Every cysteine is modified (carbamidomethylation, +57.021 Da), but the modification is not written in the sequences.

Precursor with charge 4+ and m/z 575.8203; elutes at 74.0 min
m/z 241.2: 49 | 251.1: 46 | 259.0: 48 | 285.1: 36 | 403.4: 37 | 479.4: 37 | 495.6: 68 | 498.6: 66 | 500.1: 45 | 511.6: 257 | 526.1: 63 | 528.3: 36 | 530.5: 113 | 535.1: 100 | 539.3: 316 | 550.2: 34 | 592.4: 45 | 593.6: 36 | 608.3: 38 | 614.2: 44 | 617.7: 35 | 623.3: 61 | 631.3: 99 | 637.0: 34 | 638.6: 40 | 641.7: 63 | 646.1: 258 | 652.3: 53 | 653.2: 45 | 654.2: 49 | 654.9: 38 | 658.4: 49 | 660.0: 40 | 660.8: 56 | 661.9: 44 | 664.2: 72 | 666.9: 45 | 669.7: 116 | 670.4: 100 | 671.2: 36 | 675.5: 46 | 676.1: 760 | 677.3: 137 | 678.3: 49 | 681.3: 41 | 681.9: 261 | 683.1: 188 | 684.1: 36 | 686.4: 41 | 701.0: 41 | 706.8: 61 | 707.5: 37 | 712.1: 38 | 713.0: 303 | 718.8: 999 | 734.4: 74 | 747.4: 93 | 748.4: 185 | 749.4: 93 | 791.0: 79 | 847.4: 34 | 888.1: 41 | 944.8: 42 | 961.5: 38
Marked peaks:
961.5  y(9)
747.4  y(13)^2
251.1  b(2)
479.4  b(4)
670.4  b(11)^2
734.4  b(12)^2
676.1  b(18)^3
718.8  b(19)^3
646.1  y(17)^3 or b(17)-18^3
Match: HLDLLSKYKQIQLKASSAQE
Certainty: 0.99
PTMs: none
Chemical formula: C102H170N28O32
Share of listed intensity explained: 37%
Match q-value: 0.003
Organism: Schizosaccharomyces pombe

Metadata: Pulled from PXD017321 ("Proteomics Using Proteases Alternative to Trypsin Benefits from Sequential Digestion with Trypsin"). The sample was obtained from Schizosaccharomyces pombe OY26. The study compares proteases alternative to trypsin (elastase, AspN, GluC, chymotrypsin, proteinase K), alone or in sequential digestion with trypsin, for protein identification and sequence coverage in fission yeast whole cell lysates. The runs deposited here are replicate digests of one lysate with AspN or GluC. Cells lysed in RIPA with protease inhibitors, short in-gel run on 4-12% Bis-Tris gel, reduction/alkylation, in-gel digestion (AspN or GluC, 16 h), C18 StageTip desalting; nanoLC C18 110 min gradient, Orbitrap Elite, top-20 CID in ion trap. Sample details: strain: oy26; material: whole cell lysate; extract: in-gel digest with GluC. Proteins were subjected to digestion with Glu-C. Fragment spectra were generated by CID and measured on LTQ Orbitrap Elite. Low-resolution MS/MS; allow 0.5 m/z on fragment masses.